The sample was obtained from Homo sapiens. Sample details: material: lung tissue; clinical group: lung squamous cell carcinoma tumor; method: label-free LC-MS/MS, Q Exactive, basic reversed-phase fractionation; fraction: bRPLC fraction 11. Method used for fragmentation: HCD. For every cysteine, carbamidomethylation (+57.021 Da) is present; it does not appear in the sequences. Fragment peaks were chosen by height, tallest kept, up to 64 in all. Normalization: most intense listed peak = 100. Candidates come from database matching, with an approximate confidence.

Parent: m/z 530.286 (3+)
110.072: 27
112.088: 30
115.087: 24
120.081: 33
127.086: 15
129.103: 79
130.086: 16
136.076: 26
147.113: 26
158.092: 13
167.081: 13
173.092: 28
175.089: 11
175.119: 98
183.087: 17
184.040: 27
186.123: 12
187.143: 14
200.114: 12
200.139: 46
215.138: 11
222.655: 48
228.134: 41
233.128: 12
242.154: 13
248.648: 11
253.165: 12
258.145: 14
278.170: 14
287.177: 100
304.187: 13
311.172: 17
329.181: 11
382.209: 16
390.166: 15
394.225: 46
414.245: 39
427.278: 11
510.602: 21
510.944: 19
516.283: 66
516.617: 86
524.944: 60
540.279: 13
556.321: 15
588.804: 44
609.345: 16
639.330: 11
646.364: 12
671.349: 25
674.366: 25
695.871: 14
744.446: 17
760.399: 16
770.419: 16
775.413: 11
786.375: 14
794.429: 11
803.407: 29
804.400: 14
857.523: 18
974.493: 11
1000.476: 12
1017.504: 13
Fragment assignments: 287.177 (y4^2); 175.119 (y1); 222.655 (y3^2); 394.225 (y6^2); 588.804 (y9^2); 112.088 (imm. R-NH3); 136.076 (imm. Y); 671.349 (y5-NH3); 770.419 (y6-NH3); 556.321 (y4-NH3); 390.166 (internal PYE); 278.170 (y4-H2O^2); 695.871 (y11^2); 158.092 (y1-NH3); 540.279 (y8^2); 427.278 (y3-NH3); 639.330 (y10^2)
Proposed peptide: [+42.0106]-RLTPYEVDELRR
Chance of being right: 99%
Modified residues: acetylation on the N-terminus
Formula: C69H113N21O22
Monoisotopic mass: 1587.8369 Da
Share of listed intensity explained: 33%
Backbone bonds with an ion: 8 of 11
Protein: Probable ATP-dependent RNA helicase DDX17 (DDX17, Q92841)
Species: Homo sapiens
Measured neutral mass: 1587.836 Da
Residues the ladder does not order: Y5-E6, V7-D8, L10-R11